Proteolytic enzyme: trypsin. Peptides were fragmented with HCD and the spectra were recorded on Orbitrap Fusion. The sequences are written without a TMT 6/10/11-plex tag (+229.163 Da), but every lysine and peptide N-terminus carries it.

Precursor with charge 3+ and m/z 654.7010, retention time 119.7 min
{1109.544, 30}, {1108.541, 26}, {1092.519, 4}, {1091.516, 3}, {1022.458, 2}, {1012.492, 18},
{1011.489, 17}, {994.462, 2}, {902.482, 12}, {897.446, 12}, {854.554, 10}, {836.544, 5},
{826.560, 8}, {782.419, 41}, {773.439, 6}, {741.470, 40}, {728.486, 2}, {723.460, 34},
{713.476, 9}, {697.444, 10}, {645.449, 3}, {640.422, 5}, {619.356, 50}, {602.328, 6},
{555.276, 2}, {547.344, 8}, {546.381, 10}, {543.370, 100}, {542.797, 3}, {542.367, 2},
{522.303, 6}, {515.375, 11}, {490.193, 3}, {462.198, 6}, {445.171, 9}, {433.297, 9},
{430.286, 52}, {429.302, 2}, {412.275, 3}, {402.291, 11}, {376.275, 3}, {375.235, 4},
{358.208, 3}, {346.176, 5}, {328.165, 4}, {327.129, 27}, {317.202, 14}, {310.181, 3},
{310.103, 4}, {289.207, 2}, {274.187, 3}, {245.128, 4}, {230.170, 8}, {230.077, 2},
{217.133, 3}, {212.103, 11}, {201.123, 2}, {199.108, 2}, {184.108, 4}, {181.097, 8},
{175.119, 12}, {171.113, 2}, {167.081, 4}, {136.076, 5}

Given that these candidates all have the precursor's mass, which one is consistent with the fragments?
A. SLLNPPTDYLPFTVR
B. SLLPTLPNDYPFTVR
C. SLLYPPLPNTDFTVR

B. The matched b and y ions number 9 for A, 16 for B and 7 for C.

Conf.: 0.99
Fragment ions: 175.119 is y1, 274.187 is y2, 375.235 is y3, 522.303 is y4, 619.356 is y5, 310.181 is y5++, 782.419 is y6, 897.446 is y7, 1011.489 is y8, 1108.541 is y9, 317.202 is b1, 430.286 is b2, 543.370 is b3, 640.422 is b4, 741.470 is b5, 854.554 is b6, 358.208 is y3-NH3, 602.328 is y5-NH3, 994.462 is y8-NH3, 1091.516 is y9-NH3, 412.275 is b2-H2O, 723.460 is b5-H2O, 836.544 is b6-H2O, 289.207 is a1, 402.291 is a2, 515.375 is a3, 713.476 is a5, 826.560 is a6, 171.113 is internal PT-CO, 181.097 is internal PT-H2O, 184.108 is internal PN-CO, 199.108 is internal PT, 201.123 is internal TV, 212.103 is internal PN, 217.133 is internal PF-CO, 230.077 is internal ND, 245.128 is internal PF, 327.129 is internal PND, 328.165 is internal PFT-H2O, 346.176 is internal PFT, 490.193 is internal PNDY, 136.076 is immonium Y, 230.170 is whole tag, 1012.492 is y8 M+1, 1092.519 is y9-NH3 M+1, 1109.544 is y9 M+1